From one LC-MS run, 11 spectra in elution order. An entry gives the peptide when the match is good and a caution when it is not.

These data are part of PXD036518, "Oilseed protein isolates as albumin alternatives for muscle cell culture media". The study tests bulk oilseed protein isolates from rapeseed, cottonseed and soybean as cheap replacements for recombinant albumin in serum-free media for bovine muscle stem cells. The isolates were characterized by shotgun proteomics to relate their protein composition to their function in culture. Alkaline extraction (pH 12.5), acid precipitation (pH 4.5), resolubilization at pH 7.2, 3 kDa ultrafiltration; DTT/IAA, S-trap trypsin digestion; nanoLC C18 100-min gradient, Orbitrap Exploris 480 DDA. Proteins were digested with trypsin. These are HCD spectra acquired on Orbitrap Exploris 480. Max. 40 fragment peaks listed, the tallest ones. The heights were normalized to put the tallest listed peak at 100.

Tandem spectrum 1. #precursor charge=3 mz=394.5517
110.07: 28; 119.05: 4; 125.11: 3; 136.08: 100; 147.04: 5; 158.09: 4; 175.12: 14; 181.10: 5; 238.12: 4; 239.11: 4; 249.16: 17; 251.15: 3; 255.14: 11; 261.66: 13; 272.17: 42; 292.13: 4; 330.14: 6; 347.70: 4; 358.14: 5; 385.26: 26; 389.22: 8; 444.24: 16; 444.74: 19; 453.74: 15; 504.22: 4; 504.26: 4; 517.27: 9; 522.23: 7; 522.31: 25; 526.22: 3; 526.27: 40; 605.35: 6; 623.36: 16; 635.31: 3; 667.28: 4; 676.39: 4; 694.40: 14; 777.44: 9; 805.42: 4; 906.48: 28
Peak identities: y1 +R at 175.12, y2 +P at 272.17, y3 +L at 385.26, y4 +H at 522.31, y4^2+ at 261.66, y5 +T at 623.36, y6 +A at 694.40, y6^2+ at 347.70, y7 +T[Dehydrated] at 777.44, y7^2+ at 389.22, y1-17 at 158.09, y2-17 at 255.14, y5-18 at 605.35, y6-18 at 676.39, y8-18^2+ at 444.24, y8-17^2+ at 444.74, y9-17^2+ at 526.27, a2 at 249.16, TH internal at 239.11, HL internal at 251.15, YQ internal at 292.13, imm(H) at 110.07, imm(Y) at 136.08
Ranked matches: {"IYQT[Dehydrated]ATHLPR": "90%"}
Precursor neutral mass: 1180.633 Da

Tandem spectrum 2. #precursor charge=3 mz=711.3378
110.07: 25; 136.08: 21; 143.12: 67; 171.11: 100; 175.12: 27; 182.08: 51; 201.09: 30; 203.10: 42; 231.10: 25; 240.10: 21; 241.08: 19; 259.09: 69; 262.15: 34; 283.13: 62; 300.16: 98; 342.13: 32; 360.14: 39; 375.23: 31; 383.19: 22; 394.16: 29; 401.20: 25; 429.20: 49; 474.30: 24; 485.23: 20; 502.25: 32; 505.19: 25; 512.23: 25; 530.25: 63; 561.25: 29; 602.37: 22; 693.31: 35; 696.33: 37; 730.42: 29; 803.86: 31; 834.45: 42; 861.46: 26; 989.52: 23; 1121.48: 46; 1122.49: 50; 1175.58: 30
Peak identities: y1 +R at 175.12, y2 +S at 262.15, y3 +I at 375.23, y4 +V at 474.30, y5 +Q at 602.37, y6 +Q at 730.42, y7 +M at 861.46, y8 +Q at 989.52, y10 +GQ[Deamidated] at 1175.58, b2-17 at 240.10
Ranked matches: {"QQQGQQMQGQ[Deamidated]QMQQVISR": "55%", "QQ[Deamidated]QGQQMQGQQMQQVISR": "15%", "Q[Deamidated]QQGQQMQGQQMQQVISR": "10%", "anything else": "20%"}
Precursor neutral mass: 2130.992 Da

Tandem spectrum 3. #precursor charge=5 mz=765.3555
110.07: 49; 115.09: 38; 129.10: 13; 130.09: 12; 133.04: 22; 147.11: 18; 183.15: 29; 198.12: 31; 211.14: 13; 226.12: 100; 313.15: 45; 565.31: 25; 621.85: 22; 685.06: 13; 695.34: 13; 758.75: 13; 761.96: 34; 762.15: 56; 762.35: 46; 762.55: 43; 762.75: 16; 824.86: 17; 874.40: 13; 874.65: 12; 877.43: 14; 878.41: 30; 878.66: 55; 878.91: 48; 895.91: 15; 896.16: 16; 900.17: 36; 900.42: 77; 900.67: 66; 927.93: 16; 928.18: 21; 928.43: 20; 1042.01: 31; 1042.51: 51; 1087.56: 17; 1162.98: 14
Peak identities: y1 +K at 147.11, y7 at 877.43, y9 +PL at 1087.56, y13^2+ at 824.86, y18^2+ at 1162.98, b2 +PQ at 226.12, b3 +S at 313.15, b10^2+ at 565.31, b11^2+ +L at 621.85, y1-18 at 129.10, y1-17 at 130.09, a2 at 198.12, precursor-17^5+ at 761.96, imm(H) at 110.07, imm(C(cam)) at 133.04, precursor-17^5+ isotope at 762.15, precursor-17^5+ 2nd isotope at 762.35, precursor-17^5+ 3rd isotope at 762.55
Ranked matches: {"PQSPQQRPPLLQQC[Carbamidomethyl]C[Carbamidomethyl]NELHQEEPLC[Carbamidomethyl]VC[Carbamidomethyl]PTLK + a calcium ion in place of two protons (+37.947 Da) (site open)": "40%", "anything else": "60%"}
Precursor neutral mass: 3821.741 Da

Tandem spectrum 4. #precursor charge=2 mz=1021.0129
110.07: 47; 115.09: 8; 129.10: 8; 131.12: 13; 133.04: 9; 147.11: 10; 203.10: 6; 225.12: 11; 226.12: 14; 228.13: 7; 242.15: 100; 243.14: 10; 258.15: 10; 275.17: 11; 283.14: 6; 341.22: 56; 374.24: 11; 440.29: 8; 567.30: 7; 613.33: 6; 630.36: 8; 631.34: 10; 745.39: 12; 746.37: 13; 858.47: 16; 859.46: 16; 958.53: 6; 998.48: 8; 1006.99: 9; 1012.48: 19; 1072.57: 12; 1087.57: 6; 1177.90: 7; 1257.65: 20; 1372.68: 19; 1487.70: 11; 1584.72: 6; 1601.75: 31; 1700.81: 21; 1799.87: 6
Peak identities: y1 +K at 147.11, y2 +Q at 275.17, y3 +V at 374.24, y5 +Q[Deamidated]Q at 631.34, y6 +D at 746.37, y7 +L at 859.46, y9 +NV at 1072.57, y11 +GQ at 1257.65, y12 +N[Deamidated] at 1372.68, y13 +D at 1487.70, y14 +N at 1601.75, y15 +V at 1700.81, y16 +V at 1799.87, b2 +IQ at 242.15, b3 +V at 341.22, b4 +V at 440.29, y1-18 at 129.10, y2-17 at 258.15, y14-17 at 1584.72, b2-17 at 225.12, QV internal at 228.13
Ranked matches: {"IQVVNDN[Deamidated]GQNVLDQ[Deamidated]QVQK": "45%", "IQVVNDN[Deamidated]GQNVLDQQ[Deamidated]VQK": "45%", "IQVVNDN[Deamidated]GQN[Deamidated]VLDQQVQK": "10%"}
Precursor neutral mass: 2040.011 Da

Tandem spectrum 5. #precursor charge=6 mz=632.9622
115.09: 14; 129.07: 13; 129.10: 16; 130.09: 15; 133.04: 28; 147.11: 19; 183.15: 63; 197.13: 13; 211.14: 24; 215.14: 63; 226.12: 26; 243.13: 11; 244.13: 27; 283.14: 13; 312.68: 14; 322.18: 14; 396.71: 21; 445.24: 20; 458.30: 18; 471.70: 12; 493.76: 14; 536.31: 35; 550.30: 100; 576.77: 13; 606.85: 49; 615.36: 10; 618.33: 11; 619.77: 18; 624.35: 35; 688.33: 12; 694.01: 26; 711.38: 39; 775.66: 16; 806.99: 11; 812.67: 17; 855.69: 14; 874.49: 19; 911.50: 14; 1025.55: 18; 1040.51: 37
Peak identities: y1 +K at 147.11, y4 +PTL at 458.30, y5 +C[Carbamidomethyl] at 618.33, y18^3+ at 775.66, b2 +PQ at 226.12, b3 +G at 283.14, b7^2+ at 396.71, b8^2+ +P at 445.24, b9^2+ +P at 493.76, b10^2+ +L at 550.30, b11^2+ +L at 606.85, y1-18 at 129.10, y1-17 at 130.09, imm(C(cam)) at 133.04
Ranked matches: {"PQGPQQRPPLLQQC[Carbamidomethyl]C[Carbamidomethyl]NELHQEEPLC[Carbamidomethyl]VC[Carbamidomethyl]PTLK with a calcium ion in place of two protons (+37.947 Da); the site is not settled": "40%", "anything else": "60%"}
Precursor neutral mass: 3791.730 Da

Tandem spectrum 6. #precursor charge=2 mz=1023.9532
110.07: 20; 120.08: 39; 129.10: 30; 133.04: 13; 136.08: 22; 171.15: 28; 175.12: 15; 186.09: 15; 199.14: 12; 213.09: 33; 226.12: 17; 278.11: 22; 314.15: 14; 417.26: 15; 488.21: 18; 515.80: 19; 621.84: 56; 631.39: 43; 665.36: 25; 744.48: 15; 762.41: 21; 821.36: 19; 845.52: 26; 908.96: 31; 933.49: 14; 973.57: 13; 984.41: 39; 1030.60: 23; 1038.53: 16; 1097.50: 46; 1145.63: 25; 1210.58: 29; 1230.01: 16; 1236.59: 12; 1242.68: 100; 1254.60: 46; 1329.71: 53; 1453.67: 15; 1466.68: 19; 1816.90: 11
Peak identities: y1 +R at 175.12, y7 at 821.36, y8 +Y at 984.41, y9 +L at 1097.50, y10 +I at 1210.58, y12 +NE at 1453.67, b2 +YN at 278.11, imm(C(cam)) at 133.04, imm(Y) at 136.08
Ranked matches: {"YNMNANEILYC[Carbamidomethyl]TQGQ[Deamidated]AR": "45%", "YNMNANEILYC[Carbamidomethyl]TQ[Deamidated]GQAR": "40%", "anything else": "15%"}
Precursor neutral mass: 2045.892 Da

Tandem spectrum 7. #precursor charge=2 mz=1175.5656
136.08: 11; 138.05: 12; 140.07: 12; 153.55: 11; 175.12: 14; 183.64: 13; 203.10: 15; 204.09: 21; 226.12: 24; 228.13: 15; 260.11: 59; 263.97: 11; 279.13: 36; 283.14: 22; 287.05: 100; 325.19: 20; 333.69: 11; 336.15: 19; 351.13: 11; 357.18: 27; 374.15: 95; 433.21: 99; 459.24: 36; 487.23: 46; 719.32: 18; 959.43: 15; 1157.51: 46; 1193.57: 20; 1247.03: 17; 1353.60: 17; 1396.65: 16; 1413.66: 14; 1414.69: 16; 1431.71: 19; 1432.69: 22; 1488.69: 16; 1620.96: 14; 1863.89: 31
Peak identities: y2 +PY at 279.13, y3 +G at 336.15, y4 +P at 433.21, y10 at 1193.57, y11 +C[Carbamidomethyl] at 1353.60, y16 at 1863.89, b2 +VC[Carbamidomethyl] at 260.11, b3 +N at 374.15, b4 +I at 487.23, a4 at 459.24, TT internal at 203.10, PQ internal at 226.12, NI internal at 228.13, NIP internal at 325.19, TTPG internal at 357.18, imm(Y) at 136.08
Ranked matches: {"VC[Carbamidomethyl]NIPQVSVC[Carbamidomethyl]PFQK[Carboxymethyl]TTPGPY": "35%", "anything else": "65%"}
Precursor neutral mass: 2349.117 Da

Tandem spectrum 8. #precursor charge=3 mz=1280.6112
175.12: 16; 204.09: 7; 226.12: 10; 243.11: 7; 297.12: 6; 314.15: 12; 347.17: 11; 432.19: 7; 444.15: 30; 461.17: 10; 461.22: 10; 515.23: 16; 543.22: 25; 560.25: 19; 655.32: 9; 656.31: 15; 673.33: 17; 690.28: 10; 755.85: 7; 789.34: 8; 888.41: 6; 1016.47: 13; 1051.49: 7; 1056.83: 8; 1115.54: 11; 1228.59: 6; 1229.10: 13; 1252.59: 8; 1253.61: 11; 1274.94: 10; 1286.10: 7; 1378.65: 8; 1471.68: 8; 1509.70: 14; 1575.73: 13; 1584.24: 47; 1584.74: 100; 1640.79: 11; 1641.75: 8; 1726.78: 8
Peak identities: y1 +R at 175.12, y3 +GD at 347.17, y6 +NDN at 690.28, y7 +V at 789.34, y8 +V at 888.41, y9 +Q at 1016.47, y10 +V at 1115.54, y11 +H at 1252.59, y14 +GEA at 1509.70, y23^2+ at 1228.59, y24^2+ +N[Deamidated] at 1286.10, y26^2+ +NA at 1378.65, y27^2+ +W at 1471.68, y29^2+ +PQ at 1584.24, y30^2+ +L at 1640.79, b2 +QN at 243.11, b3 +A at 314.15, b4 +M[Oxidation] at 461.17, b5 +V at 560.25, b6 +L at 673.33, y29-17^2+ at 1575.73, b3-17 at 297.12, b4-17 at 444.15, b5-17 at 543.22, b6-18 at 655.32, b6-17 at 656.31, precursor-17^3+ at 1274.94, PQ internal at 226.12, NAM[Oxidation]V internal at 432.19, y23^2+ isotope at 1229.10, y11 isotope at 1253.61, y29^2+ isotope at 1584.74
Ranked matches: {"QNAM[Oxidation]VLPQWNAN[Deamidated]ANAVLYVTDGEAHVQVVNDNGDR": "55%", "QNAM[Oxidation]VLPQWNANAN[Deamidated]AVLYVTDGEAHVQVVNDNGDR": "10%", "anything else": "35%"}
Precursor neutral mass: 3838.812 Da

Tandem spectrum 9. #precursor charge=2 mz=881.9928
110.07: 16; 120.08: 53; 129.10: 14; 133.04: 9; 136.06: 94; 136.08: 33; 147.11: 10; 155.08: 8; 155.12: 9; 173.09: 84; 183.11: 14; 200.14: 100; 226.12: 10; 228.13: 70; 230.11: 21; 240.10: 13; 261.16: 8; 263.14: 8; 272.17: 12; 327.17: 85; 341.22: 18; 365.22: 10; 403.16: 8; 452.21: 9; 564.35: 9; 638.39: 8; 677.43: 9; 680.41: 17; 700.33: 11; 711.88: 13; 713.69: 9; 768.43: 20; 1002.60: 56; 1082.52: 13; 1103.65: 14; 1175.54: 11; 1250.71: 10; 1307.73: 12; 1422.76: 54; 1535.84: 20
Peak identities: y1 +K at 147.11, y3 +AF at 365.22, y5 +AK at 564.35, y6 +L at 677.43, y9 +PEV at 1002.60, y10 +T at 1103.65, y11 +F at 1250.71, y12 +G at 1307.73, y13 +N[Deamidated] at 1422.76, y13^2+ at 711.88, y14 +L at 1535.84, y14^2+ at 768.43, b2 +NI at 228.13, b3 +L at 341.22, y1-18 at 129.10, a2 at 200.14, PEVLAK internal at 638.39, imm(F) at 120.08
Ranked matches: {"NILN[Deamidated]GFTPEVLAKAFK": "99%"}
Precursor neutral mass: 1761.971 Da

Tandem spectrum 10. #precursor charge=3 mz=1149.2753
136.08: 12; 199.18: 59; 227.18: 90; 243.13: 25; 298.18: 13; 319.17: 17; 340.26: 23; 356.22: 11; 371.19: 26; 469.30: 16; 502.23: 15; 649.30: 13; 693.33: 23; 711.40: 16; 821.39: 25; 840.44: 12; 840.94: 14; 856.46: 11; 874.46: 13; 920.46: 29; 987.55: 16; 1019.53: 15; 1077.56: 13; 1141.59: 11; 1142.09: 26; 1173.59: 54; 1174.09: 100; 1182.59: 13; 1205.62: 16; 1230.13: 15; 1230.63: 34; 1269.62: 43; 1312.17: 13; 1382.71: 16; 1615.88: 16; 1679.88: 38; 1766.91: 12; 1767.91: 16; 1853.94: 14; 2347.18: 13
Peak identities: y3 +SGR at 319.17, y7 at 693.33, y8 +Q at 821.39, y9 +V at 920.46, y10 +V at 1019.53, y11 +Y at 1182.59, y12 +S at 1269.62, y13 +I at 1382.71, y15^2+ +PK[Lactyl] at 840.44, y17 +SS at 1853.94, y21^2+ at 1173.59, y22^2+ +L at 1230.13, b2 +LI at 227.18, b3 +I at 340.26, b4 +E at 469.30, b7 +QGG at 711.40, b9 +LY at 987.55, y9-64 at 856.46, y15-64 at 1615.88, y21-64^2+ at 1141.59, b21-17^2+ at 1205.62, a2 at 199.18, IE internal at 243.13, PK[Lactyl] internal at 298.18, IIE internal at 356.22, IEQ internal at 371.19, imm(Y) at 136.08, y15^2+ isotope at 840.94, y21-64^2+ isotope at 1142.09, y21^2+ isotope at 1174.09, y22^2+ isotope at 1230.63
Ranked matches: {"LIIEQGGLYLPTFFSSPK[Lactyl]ISYVVQGM[Oxidation]GISGR": "70%", "anything else": "30%"}
Precursor neutral mass: 3444.804 Da

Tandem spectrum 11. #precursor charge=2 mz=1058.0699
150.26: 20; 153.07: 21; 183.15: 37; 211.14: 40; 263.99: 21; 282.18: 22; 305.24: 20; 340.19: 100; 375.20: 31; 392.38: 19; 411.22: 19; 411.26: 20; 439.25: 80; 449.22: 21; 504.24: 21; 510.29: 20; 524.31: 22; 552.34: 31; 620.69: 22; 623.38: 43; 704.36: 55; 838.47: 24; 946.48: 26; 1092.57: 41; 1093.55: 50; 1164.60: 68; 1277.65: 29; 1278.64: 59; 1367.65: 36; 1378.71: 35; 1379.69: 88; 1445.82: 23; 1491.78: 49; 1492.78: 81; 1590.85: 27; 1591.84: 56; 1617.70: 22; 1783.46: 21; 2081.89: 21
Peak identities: y3 +EAR at 375.20, y4 +E at 504.24, y6 +SL at 704.36, y8 +Q[Deamidated]I at 946.48, y9 +F at 1093.55, y10 +A at 1164.60, y11 +N at 1278.64, y12 +T at 1379.69, y13 +I at 1492.78, y14 +V at 1591.84, b3 +ALP at 282.18, b5 +LE at 524.31, b6 +V at 623.38, LP-28 internal at 183.15, LP internal at 211.14, PLE internal at 340.19, PLEV internal at 439.25, PLEVI internal at 552.34
Ranked matches: {"ALPLEVITNAFQ[Deamidated]ISLEEAR": "50%", "ALPLEVLTNAFQ[Deamidated]ISLEEAR": "50%"}
Precursor neutral mass: 2114.125 Da